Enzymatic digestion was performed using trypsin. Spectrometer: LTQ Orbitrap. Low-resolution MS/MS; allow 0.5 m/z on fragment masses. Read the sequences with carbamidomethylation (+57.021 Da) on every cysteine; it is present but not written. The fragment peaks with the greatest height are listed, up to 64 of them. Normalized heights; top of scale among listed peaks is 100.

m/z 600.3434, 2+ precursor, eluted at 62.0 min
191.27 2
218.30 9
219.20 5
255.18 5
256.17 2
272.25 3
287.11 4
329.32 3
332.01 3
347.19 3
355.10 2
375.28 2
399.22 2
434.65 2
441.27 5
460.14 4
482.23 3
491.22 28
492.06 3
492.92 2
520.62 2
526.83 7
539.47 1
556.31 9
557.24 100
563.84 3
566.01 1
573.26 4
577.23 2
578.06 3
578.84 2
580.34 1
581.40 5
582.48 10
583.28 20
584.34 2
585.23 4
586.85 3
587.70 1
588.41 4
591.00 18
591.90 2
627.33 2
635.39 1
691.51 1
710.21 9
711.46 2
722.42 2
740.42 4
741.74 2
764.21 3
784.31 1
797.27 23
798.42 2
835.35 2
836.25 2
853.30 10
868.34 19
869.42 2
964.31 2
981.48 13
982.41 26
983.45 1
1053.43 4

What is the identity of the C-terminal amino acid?
Lysine, i.e. K.

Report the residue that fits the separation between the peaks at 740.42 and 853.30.
The gap equals 112.88 and corresponds to leucine or isoleucine (L/I), which has a residue mass of 113.08.

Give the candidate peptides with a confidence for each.
FALASHLIEAK
Certainty: 99%

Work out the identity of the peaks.
287.11 = y5^2+ | 332.01 = b3 | 347.19 = y3 | 399.22 = y7^2+ | 434.65 = y8^2+ | 460.14 = y4 | 491.22 = y9^2+ | 526.83 = y10^2+ | 573.26 = y5 | 591.00 = prec-18^2+ | 710.21 = y6 | 740.42 = b7 | 797.27 = y7 | 798.42 = y7 iso1 | 835.35 = b8-18 | 853.30 = b8 | 868.34 = y8 | 869.42 = y8 iso1 | 981.48 = y9 | 982.41 = b9 | 983.45 = b9 iso1 | 1053.43 = b10

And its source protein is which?
EH domain-containing protein 2 (Ehd2, Q8BH64), residues 506 to 516.

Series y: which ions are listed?
y3, y4, y5, y6, y7, y8, y9 and y10.